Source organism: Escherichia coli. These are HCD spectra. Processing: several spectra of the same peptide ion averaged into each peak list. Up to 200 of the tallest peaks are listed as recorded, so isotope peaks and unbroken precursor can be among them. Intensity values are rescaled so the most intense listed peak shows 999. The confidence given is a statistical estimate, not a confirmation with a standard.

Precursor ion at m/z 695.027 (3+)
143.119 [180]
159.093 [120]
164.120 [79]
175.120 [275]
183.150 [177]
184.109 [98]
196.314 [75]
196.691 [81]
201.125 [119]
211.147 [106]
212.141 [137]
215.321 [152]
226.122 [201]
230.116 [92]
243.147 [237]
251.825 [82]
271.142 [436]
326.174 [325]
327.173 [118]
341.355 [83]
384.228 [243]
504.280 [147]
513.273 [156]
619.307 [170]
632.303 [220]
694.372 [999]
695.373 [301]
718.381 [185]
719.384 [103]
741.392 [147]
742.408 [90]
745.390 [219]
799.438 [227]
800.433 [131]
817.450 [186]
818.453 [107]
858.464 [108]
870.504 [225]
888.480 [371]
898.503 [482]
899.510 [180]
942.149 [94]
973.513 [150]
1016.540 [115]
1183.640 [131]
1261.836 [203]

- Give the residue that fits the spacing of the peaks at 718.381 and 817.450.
  Difference 99.069, in line with valine (V) (residue mass 99.068).

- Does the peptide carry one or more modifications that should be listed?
  Yes. Reportable: carbamidomethylation on the N-terminus.

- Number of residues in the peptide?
  18 residues.

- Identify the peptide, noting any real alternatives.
  [+57.0215]-VNIEIDPQTQAVVDTVER (99%)

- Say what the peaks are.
  175.120: y1, 504.280: y4, 619.307: y5, 718.381: y6, 817.450: y7, 888.480: y8, 1016.540: y9, 271.142: b2, 384.228: b3, 513.273: b4, 741.392: b6, 799.438: y7-H2O, 243.147: a2, 201.125: internal TV, 226.122: internal PQ, 230.116: internal QT, 326.174: internal IDP, 327.173: internal PQT, 719.384: y6 isotope, 742.408: b6 isotope, 800.433: y7-H2O isotope, 818.453: y7 isotope